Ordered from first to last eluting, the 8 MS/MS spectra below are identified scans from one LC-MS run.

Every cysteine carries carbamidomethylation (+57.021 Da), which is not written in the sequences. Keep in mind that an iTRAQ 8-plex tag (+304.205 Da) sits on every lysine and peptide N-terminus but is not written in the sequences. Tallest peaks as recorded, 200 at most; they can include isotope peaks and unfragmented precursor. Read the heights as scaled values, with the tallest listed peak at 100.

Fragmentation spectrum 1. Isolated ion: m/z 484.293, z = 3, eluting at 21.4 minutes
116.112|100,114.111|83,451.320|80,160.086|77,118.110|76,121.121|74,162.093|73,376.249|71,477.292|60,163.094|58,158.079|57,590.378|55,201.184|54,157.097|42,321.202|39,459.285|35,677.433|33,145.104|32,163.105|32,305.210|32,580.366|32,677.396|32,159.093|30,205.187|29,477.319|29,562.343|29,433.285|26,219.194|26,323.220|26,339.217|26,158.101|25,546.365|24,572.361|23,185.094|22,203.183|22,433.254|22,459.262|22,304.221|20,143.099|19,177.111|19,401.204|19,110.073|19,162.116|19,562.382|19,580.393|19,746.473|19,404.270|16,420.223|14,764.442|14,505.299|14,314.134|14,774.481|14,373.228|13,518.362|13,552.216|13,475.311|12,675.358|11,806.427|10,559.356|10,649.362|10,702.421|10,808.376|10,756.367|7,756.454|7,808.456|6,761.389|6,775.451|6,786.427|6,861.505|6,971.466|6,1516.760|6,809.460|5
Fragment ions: [(114.11, "reporter ion"), (116.11, "reporter ion"), (118.11, "reporter ion"), (121.12, "reporter ion"), (314.13, "int SPE"), (339.22, "y3++"), (376.25, "b1"), (451.32, "y1"), (459.29, "b2-H2O"), (477.29, "b2"), (562.34, "y2-H2O"), (562.38, "a3"), (572.36, "b3-H2O"), (580.37, "y2"), (590.38, "b3"), (746.47, "a5"), (756.45, "b5-H2O"), (764.44, "y4"), (774.48, "b5"), (861.51, "y5")]
Match: ATLPSPEK
Confidence: secure, 99%
Runners-up: nothing close

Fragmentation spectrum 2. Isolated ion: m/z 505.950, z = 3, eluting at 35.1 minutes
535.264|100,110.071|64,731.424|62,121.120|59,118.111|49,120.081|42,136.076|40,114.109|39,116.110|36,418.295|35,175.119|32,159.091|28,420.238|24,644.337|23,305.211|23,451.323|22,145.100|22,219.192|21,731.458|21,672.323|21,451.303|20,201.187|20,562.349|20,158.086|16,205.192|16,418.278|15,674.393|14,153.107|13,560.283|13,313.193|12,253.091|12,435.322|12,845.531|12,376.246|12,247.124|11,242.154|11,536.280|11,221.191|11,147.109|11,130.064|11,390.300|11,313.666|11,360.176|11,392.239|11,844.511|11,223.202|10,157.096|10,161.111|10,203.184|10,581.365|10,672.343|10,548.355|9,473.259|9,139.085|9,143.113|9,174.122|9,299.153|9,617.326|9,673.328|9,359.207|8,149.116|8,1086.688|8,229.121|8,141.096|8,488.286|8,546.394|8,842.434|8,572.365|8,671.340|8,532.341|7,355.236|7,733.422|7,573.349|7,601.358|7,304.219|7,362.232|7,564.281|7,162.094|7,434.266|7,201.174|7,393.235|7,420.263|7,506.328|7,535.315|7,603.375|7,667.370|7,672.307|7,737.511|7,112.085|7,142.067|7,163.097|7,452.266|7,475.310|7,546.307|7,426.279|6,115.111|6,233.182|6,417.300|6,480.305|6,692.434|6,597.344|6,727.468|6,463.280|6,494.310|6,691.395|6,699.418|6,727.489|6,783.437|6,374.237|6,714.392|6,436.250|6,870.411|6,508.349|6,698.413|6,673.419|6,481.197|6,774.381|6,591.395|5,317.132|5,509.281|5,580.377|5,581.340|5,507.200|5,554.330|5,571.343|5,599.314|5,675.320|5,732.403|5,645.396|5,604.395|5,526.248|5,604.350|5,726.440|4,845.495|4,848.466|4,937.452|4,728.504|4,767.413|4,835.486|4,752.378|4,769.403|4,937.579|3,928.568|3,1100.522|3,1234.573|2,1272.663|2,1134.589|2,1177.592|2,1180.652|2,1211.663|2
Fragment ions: [(110.07, "Imm-H"), (114.11, "reporter ion"), (115.11, "reporter ion"), (116.11, "reporter ion"), (118.11, "reporter ion"), (121.12, "reporter ion"), (175.12, "y1"), (305.21, "intact tag"), (355.24, "int IGAL"), (360.18, "y3-NH3"), (392.24, "a1"), (420.24, "b1"), (473.26, "y4-NH3"), (535.26, "b2"), (603.38, "y5"), (644.34, "a3"), (672.32, "b3"), (673.33, "b3 iso1"), (674.39, "y6"), (714.39, "y7-NH3"), (731.42, "y7"), (767.41, "b4-H2O"), (842.43, "b5"), (844.51, "y8")]
Match: DDHIGALLAMR
Confidence: secure, 98%
Runners-up: nothing close

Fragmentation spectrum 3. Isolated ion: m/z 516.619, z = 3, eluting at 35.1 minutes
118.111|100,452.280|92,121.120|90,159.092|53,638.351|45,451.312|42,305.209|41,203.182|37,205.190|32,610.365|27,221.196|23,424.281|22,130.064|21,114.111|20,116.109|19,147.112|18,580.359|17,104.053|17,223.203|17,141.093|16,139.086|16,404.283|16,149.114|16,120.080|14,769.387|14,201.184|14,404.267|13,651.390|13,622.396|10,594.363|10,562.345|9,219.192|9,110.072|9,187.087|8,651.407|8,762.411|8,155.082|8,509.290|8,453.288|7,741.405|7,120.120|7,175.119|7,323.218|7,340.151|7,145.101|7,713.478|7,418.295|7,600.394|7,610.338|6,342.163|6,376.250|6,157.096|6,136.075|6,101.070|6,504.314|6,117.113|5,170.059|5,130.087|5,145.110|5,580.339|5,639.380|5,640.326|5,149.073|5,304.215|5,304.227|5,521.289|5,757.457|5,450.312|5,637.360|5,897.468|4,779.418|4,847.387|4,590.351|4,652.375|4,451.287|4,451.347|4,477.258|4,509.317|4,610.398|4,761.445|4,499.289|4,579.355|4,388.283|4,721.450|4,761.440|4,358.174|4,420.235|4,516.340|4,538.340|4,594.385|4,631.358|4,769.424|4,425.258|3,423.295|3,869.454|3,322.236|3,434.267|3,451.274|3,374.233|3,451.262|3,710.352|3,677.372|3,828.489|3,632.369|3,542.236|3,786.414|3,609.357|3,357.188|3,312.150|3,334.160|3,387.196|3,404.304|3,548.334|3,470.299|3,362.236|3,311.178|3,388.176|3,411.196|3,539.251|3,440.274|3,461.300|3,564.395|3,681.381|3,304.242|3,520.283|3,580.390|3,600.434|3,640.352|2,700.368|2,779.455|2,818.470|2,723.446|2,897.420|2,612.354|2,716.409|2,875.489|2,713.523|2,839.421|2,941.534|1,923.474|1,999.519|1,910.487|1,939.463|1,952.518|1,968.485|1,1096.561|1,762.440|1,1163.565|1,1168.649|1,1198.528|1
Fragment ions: [(101.07, "Imm-Q"), (104.05, "Imm-M"), (114.11, "reporter ion"), (116.11, "reporter ion"), (117.11, "reporter ion"), (118.11, "reporter ion"), (120.12, "reporter ion"), (121.12, "reporter ion"), (159.09, "Imm-W"), (305.21, "intact tag"), (424.28, "a1"), (451.31, "y1"), (452.28, "b1"), (562.35, "y2-H2O"), (580.36, "y2"), (610.37, "a2"), (638.35, "b2"), (651.39, "y3"), (741.41, "a3"), (761.45, "y4-H2O"), (762.41, "y4-NH3"), (769.39, "b3"), (779.46, "y4"), (869.45, "a4"), (897.47, "b4"), (910.49, "y5"), (968.49, "b5"), (1096.56, "y6")]
Match: FWMQAEK
Confidence: secure, 99%
Runners-up: nothing close

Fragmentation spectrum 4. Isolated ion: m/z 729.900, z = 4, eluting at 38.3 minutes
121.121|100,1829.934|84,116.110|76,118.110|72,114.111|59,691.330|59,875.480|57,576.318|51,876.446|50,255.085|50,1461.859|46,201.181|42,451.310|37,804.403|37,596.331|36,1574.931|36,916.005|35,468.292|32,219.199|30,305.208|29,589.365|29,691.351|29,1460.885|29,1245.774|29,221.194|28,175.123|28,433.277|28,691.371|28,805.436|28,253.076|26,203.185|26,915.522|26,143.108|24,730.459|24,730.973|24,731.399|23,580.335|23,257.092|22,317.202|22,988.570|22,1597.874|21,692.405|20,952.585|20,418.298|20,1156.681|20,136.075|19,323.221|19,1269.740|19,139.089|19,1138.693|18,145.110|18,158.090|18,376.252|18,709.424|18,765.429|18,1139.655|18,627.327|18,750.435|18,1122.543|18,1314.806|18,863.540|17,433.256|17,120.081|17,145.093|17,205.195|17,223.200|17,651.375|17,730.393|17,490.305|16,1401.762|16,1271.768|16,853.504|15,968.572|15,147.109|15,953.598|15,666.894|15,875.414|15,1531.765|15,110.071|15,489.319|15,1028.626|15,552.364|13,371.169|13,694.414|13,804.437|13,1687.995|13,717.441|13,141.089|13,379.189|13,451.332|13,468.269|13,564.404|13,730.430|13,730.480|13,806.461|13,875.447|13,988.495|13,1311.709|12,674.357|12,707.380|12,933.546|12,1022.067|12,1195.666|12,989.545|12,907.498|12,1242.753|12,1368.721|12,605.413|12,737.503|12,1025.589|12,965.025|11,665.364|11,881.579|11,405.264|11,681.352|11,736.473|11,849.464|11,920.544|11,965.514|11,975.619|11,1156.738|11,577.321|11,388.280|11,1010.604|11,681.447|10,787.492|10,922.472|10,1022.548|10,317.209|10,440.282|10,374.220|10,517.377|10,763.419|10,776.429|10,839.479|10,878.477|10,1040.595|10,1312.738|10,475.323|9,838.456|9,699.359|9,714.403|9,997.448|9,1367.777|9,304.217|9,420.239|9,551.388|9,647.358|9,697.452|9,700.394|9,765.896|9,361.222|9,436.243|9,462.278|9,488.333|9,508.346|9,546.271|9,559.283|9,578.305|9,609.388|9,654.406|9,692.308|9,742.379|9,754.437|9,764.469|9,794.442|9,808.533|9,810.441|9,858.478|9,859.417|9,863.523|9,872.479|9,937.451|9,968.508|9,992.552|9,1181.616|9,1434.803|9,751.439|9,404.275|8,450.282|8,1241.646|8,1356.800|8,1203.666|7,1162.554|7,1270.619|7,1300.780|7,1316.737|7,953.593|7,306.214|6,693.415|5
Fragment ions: [(114.11, "reporter ion"), (116.11, "reporter ion"), (118.11, "reporter ion"), (121.12, "reporter ion"), (136.08, "Imm-Y"), (158.09, "y1-NH3"), (361.22, "y3"), (440.28, "a1"), (468.27, "b1"), (559.28, "y5-NH3"), (576.32, "y5"), (577.32, "y5 iso1"), (596.33, "b2"), (691.33, "y6"), (692.41, "b3-NH3"), (693.42, "b3-NH3 iso1"), (700.39, "b6++"), (709.42, "b3"), (804.44, "y7"), (838.46, "b4"), (849.46, "b9-NH3++"), (875.45, "y8"), (965.03, "b11++"), (1597.87, "b8-H2O"), (1829.93, "b10")]
Match: YQLEKEESVDVLAIDNTSVR
Confidence: probable, 90%
Runners-up: nothing close

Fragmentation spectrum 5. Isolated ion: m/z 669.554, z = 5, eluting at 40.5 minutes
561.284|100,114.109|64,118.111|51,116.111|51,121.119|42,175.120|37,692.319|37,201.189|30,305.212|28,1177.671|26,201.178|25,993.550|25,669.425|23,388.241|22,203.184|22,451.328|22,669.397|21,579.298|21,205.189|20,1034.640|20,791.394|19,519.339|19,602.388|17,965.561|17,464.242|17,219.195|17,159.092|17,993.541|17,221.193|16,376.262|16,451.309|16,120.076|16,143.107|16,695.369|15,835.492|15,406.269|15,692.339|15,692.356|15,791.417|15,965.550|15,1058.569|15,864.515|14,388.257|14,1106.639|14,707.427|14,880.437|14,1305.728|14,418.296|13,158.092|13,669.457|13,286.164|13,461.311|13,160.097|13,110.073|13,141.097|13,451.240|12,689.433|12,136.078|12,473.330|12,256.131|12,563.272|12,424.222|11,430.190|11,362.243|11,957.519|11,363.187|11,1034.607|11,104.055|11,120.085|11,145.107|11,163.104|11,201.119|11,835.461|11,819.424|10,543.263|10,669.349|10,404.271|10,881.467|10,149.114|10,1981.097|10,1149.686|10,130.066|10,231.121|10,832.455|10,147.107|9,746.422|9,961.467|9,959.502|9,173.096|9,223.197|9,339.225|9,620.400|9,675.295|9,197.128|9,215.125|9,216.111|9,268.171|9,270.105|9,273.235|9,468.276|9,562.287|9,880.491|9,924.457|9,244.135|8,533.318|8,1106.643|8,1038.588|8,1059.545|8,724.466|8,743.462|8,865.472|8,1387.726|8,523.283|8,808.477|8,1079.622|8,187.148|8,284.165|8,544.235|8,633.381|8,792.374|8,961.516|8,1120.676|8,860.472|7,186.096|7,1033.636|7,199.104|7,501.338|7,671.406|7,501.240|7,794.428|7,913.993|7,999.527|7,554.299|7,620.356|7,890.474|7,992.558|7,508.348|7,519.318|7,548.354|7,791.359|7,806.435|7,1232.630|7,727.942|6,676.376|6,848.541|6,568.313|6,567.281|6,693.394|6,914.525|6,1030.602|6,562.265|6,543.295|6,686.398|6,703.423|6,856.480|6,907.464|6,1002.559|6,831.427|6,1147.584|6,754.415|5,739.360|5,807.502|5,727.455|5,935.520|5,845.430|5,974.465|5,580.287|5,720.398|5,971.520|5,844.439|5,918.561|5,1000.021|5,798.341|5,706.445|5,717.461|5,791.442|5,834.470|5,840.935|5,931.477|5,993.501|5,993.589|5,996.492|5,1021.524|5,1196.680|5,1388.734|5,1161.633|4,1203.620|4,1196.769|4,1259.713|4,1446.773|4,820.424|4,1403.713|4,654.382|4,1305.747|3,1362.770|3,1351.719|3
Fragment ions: [(104.06, "Imm-M"), (114.11, "reporter ion"), (116.11, "reporter ion"), (118.11, "reporter ion"), (121.12, "reporter ion"), (158.09, "y1-NH3"), (159.09, "Imm-W"), (175.12, "y1"), (256.13, "int SPA"), (305.21, "intact tag"), (363.19, "y3"), (406.27, "b1"), (501.34, "b2-H2O"), (519.34, "b2"), (543.26, "y5-H2O"), (561.28, "y5"), (562.29, "y5 iso1"), (602.39, "b3-H2O"), (620.40, "b3"), (675.30, "y6-NH3"), (692.32, "y6"), (707.43, "b4"), (791.39, "y7"), (835.49, "b5"), (856.48, "b9++"), (890.47, "y8"), (913.99, "b10++"), (961.52, "y9"), (1058.57, "y10"), (1232.63, "y12"), (1446.77, "y14"), (1981.10, "b12-H2O")]
Match: TITSQWKEEDATLSSPAVVMPTMGR
Confidence: probable, 90%
Runners-up: nothing close

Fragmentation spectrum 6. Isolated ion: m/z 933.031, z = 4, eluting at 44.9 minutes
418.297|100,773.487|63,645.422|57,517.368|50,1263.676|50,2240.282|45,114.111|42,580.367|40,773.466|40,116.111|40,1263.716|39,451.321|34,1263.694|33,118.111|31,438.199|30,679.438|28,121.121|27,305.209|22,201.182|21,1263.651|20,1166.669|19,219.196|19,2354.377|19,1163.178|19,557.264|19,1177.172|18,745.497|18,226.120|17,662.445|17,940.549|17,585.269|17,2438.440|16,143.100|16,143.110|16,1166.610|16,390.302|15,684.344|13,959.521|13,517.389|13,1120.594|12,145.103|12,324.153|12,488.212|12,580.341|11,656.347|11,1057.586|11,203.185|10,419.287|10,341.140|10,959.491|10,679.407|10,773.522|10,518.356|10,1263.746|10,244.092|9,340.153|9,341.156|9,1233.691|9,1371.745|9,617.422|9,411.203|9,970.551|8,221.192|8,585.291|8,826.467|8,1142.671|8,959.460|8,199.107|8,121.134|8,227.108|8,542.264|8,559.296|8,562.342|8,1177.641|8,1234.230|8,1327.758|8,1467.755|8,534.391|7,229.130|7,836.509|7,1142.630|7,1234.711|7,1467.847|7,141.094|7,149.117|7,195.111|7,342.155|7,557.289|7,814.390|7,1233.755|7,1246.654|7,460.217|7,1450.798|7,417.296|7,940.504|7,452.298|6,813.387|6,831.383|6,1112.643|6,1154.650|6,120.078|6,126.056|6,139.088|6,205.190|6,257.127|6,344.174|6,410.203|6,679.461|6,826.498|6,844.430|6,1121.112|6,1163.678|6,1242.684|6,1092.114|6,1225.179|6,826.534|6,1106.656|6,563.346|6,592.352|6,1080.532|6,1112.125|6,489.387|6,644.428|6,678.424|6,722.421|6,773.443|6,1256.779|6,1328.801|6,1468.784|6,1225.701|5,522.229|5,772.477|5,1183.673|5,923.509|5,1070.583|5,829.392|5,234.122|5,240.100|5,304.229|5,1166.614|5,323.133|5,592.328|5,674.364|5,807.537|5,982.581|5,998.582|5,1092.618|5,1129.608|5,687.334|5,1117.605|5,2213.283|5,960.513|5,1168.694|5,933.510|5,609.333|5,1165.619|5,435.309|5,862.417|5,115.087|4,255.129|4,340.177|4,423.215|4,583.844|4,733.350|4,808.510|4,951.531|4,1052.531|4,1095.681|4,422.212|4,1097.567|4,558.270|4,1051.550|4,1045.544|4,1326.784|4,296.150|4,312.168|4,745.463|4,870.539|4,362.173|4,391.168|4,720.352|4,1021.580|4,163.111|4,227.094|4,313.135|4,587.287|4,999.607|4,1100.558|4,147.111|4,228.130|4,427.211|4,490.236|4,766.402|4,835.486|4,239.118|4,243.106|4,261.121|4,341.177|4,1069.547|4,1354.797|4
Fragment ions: [(114.11, "reporter ion"), (116.11, "reporter ion"), (118.11, "reporter ion"), (121.12, "reporter ion"), (390.30, "a1"), (411.20, "int PQNA"), (418.30, "b1"), (438.20, "int PPEN"), (451.32, "y1"), (490.24, "int ENFV"), (517.37, "b2"), (562.34, "y2-H2O"), (563.35, "y2-H2O iso1"), (580.37, "y2"), (585.27, "int PPENF"), (587.29, "int PENFV"), (617.42, "a3"), (645.42, "b3"), (679.44, "y3"), (684.34, "int PPENFV"), (773.49, "b4"), (826.50, "y4"), (870.54, "b5"), (923.51, "y5-NH3"), (940.55, "y5"), (951.53, "b14++"), (998.58, "b6"), (1092.11, "b17++"), (1092.62, "b17++ iso1"), (1112.13, "b18-NH3++"), (1112.64, "b7"), (1166.67, "b8-NH3"), (1177.17, "b19++"), (1183.67, "b8"), (1233.69, "b20++"), (1246.65, "y8-NH3"), (1263.69, "y8"), (1371.75, "b10"), (2240.28, "b18")]
Match: LVQQPQNASTFINRPALGILPPENFVEK
Confidence: probable, 90%
Runners-up: nothing close

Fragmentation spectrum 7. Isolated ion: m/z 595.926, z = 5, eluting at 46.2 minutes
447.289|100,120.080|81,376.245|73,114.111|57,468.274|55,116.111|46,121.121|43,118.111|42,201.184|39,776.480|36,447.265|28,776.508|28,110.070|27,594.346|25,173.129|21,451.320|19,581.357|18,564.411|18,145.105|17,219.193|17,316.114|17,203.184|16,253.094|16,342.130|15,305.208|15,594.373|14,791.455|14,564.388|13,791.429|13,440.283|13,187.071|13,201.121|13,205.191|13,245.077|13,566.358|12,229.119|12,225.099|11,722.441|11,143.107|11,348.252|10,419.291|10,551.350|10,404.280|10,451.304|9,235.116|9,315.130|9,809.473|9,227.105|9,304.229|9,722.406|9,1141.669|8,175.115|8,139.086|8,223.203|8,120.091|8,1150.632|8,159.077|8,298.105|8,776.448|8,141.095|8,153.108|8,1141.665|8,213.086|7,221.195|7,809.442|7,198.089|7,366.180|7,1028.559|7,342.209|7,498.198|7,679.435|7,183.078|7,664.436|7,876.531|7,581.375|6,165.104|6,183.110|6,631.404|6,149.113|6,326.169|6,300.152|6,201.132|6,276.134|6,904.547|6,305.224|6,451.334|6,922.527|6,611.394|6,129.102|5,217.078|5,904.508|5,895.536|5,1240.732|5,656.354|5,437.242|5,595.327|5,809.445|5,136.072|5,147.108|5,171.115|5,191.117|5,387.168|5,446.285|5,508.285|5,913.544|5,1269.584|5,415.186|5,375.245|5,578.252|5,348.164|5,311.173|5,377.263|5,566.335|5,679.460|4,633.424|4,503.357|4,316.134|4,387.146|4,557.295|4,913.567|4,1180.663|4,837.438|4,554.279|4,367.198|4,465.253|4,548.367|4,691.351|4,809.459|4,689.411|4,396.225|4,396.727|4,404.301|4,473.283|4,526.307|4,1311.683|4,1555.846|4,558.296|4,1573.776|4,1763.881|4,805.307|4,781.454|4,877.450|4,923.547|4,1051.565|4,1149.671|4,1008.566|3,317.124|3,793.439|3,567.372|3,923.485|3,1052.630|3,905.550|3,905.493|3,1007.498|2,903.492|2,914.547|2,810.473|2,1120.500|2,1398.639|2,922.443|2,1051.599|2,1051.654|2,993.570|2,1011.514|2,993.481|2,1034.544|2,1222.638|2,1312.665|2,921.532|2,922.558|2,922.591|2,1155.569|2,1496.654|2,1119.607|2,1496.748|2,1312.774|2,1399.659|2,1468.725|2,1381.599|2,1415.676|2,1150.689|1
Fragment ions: [(110.07, "Imm-H"), (114.11, "reporter ion"), (116.11, "reporter ion"), (118.11, "reporter ion"), (121.12, "reporter ion"), (298.11, "int ADE-H2O"), (315.13, "int DAQ"), (316.11, "int ADE"), (316.13, "int DAQ iso1"), (326.17, "int PDL"), (348.25, "a1"), (366.18, "int LDH"), (376.25, "b1"), (415.19, "int DEAV"), (419.29, "a2"), (447.29, "b2"), (451.32, "y1"), (564.41, "y2"), (566.36, "a3"), (679.44, "y3"), (722.41, "b4"), (776.48, "y4"), (781.45, "a5"), (791.43, "b5-H2O"), (809.45, "b5"), (895.54, "y5-H2O"), (904.51, "b6-H2O"), (905.49, "b6-NH3"), (913.54, "y5"), (914.55, "y5 iso1"), (922.53, "b6"), (1028.56, "y6"), (1141.67, "y7"), (1150.63, "b8"), (1240.73, "y8"), (1555.85, "y11")]
Match: AAFQSLLDAQADEAVLDHPDLK
Confidence: secure, 99%
Runners-up: nothing close

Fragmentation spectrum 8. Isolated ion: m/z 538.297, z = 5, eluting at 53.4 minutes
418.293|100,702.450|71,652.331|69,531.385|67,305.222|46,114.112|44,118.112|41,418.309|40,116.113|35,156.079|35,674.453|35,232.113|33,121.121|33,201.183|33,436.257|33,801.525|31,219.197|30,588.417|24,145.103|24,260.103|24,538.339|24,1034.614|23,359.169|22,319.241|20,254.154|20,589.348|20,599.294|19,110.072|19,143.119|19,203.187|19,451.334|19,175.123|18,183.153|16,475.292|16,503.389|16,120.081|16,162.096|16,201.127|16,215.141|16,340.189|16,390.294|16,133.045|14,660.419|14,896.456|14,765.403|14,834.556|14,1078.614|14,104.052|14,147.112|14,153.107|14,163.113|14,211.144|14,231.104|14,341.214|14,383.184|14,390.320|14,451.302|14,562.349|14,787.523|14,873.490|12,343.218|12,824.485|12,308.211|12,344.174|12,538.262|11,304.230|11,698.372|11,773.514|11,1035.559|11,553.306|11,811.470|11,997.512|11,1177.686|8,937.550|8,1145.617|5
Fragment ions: [(104.05, "Imm-M"), (114.11, "reporter ion"), (116.11, "reporter ion"), (118.11, "reporter ion"), (121.12, "reporter ion"), (175.12, "y1"), (436.26, "b1"), (475.29, "y5++"), (589.35, "y7++"), (652.33, "b3"), (765.40, "b4"), (834.56, "y4"), (896.46, "b5"), (997.51, "b6"), (1078.61, "y6"), (1177.69, "y7")]
Match: MTDIMTEGITIVEDINKR
Confidence: secure, 99%
Runners-up: nothing close

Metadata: organism=Felis catus. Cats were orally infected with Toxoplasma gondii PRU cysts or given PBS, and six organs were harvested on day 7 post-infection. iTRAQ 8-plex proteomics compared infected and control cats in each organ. The digest was prepared with trypsin. Acquired on TripleTOF 5600.